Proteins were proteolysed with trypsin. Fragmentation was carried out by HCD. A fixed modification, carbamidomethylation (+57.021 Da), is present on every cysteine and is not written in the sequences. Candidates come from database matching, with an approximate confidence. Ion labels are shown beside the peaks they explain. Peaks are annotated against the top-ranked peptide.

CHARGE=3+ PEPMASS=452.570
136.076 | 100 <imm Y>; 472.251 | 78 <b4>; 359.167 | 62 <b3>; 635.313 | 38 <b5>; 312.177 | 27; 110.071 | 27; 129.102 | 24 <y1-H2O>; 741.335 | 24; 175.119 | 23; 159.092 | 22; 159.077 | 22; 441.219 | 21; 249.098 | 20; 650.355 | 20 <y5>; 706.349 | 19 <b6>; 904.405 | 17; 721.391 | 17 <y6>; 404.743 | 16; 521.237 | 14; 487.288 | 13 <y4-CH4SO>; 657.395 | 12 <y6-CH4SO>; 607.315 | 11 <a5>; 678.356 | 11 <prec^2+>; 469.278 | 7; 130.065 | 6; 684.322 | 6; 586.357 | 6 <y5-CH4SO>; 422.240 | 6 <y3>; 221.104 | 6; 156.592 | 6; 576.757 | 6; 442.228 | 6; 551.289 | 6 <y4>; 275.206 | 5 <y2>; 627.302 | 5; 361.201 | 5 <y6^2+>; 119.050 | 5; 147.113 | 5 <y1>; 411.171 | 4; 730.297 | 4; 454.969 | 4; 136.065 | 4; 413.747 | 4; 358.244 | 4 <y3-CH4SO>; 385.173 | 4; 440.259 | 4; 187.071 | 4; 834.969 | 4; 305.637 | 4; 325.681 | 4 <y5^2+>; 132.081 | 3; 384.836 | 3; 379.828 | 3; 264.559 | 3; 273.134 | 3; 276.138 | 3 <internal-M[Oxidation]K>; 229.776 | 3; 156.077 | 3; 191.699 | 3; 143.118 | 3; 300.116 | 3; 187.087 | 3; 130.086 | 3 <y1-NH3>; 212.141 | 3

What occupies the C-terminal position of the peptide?
Residue: lysine (K).

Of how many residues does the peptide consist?
11 amino acid residues.

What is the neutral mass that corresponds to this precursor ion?
Take the m/z, subtract 1.00728, multiply what remains by 3, and you get 1354.688 Da.

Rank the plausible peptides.
RSDLYAVEM[Oxidation]KK, probability 0.99

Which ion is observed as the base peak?
The ion observed at m/z 136.076 is imm Y. It represents the immonium ion of tyrosine.

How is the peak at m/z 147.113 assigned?
m/z 147.113 corresponds to y1, i.e. the last residue (K), charge 1+.

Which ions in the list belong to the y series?
y1, y2, y3, y4, y5 and y6.

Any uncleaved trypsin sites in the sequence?
Cleavage did not occur after R1 and K10; the total is 2.